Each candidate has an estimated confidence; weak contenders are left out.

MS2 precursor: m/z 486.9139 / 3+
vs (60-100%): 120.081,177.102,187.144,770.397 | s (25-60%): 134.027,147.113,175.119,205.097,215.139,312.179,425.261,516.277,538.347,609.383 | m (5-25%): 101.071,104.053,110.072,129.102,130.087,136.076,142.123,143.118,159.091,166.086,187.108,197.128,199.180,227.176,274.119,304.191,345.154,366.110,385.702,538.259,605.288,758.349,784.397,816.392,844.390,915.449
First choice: unassigned
Observed mass: 1457.720 Da

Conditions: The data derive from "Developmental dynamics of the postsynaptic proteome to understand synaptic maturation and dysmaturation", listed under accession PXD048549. Species in the dataset: Callithrix jacchus and Mus musculus. Experimental condition: health: normal; time: adult; extract: postsynaptic density fraction. The peptides result from digestion with trypsin. Instrument: Q Exactive HF-X, HCD.